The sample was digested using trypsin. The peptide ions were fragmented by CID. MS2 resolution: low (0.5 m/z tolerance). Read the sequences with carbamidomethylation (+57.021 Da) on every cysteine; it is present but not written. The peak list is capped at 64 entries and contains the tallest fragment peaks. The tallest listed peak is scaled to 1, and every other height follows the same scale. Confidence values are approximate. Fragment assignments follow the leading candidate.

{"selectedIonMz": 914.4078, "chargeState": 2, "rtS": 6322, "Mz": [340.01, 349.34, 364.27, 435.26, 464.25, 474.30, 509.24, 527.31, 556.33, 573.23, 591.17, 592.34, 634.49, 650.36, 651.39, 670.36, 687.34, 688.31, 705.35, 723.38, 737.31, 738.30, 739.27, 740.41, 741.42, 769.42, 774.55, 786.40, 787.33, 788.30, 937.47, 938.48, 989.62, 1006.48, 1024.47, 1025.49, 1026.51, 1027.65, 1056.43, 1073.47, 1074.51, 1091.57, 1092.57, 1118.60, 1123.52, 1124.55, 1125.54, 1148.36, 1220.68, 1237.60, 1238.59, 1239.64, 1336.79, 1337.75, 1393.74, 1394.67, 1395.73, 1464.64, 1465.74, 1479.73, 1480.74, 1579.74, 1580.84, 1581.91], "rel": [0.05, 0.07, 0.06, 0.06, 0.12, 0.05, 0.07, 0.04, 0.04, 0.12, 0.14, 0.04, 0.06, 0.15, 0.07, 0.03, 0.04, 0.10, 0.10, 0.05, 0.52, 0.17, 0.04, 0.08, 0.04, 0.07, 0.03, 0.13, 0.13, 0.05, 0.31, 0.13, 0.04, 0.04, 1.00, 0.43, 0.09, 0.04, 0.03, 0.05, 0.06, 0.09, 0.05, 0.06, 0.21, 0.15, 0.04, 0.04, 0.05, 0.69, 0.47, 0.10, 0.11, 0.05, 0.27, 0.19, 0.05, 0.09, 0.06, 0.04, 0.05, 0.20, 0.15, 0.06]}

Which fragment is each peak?
ion	m/z
y(3) +SDK	349.34
y(4) +D	464.25
y(5) +W	650.36
y(6) +S	737.31
y(8) +SL	937.47
y(9) +S	1024.47
y(10) +V	1123.52
y(11) +N	1237.60
y(12) +V	1336.79
y(13) +G	1393.74
y(14) +A	1464.64
y(15) +D	1579.74
b(3) +TM[+15.9949]D	364.27
b(4) +A	435.26
b(6) +GV	591.17
b(7) +N	705.35
b(11)	1091.57
b(14) +SWD	1479.73
y(9)-H2O	1006.48
y(11)-NH3	1220.68
b(5)-H2O	474.30
b(6)-H2O	573.23
b(7)-H2O	687.34
b(7)-NH3	688.31
b(8)-H2O	786.40
b(8)-NH3	787.33
b(11)-H2O	1073.47
b(11)-NH3	1074.51
b(6) M+1	592.34
y(5) M+1	651.39
y(6) M+1	738.30
b(8)-NH3 M+1	788.30
y(8) M+1	938.48
y(9) M+1	1025.49
b(11) M+1	1092.57
y(10) M+1	1124.55
y(11) M+1	1238.59
y(12) M+1	1337.75
y(13) M+1	1394.67
y(14) M+1	1465.74
y(15) M+1	1580.84

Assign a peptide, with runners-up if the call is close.
TM[+15.9949]DAGVNVSSLSWDSDK
Chance of being right: 0.99

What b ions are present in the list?
b3, b4, b6, b7, b11 and b14.